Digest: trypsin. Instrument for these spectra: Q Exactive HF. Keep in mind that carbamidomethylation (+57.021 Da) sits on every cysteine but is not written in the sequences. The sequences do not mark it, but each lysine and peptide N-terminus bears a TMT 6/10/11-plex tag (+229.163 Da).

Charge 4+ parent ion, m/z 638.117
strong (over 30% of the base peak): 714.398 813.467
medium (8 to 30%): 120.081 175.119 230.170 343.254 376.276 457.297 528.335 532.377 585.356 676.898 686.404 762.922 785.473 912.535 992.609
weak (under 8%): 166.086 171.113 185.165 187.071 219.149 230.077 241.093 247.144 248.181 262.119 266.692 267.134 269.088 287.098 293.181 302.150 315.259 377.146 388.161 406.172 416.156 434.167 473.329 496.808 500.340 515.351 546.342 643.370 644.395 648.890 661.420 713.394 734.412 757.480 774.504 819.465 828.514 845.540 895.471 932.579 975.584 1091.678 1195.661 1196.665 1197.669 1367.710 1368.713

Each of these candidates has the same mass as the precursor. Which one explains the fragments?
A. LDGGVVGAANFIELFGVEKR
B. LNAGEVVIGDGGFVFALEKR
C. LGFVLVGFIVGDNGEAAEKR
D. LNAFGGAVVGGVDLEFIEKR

Candidate B: LNAGEVVIGDGGFVFALEKR. b and y ion matches: 5 for A, 22 for B, 5 for C and 8 for D.

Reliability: confident
Peak annotations:
* 175.119 = y1
* 532.377 = y2
* 266.692 = y2^2
* 661.420 = y3
* 774.504 = y4
* 845.540 = y5
* 992.609 = y6
* 496.808 = y6^2
* 1091.678 = y7
* 546.342 = y7^2
* 676.898 = y10^2
* 734.412 = y11^2
* 762.922 = y12^2
* 819.465 = y13^2
* 343.254 = b1
* 457.297 = b2
* 528.335 = b3
* 585.356 = b4
* 714.398 = b5
* 813.467 = b6
* 912.535 = b7
* 1197.669 = b10
* 515.351 = y2-17
* 644.395 = y3-17
* 757.480 = y4-17
* 828.514 = y5-17
* 975.584 = y6-17
* 315.259 = a1
* 500.340 = a3
* 686.404 = a5
* 785.473 = a6
* 171.113 = int. IG
* 187.071 = int. GE
* 219.149 = int. FV-28
* 230.077 = int. GDG
* 247.144 = int. FV
* 262.119 = int. GGF
* 287.098 = int. GDGG
* 377.146 = int. DGGF
* 120.081 = F immonium
* 230.170 = whole tag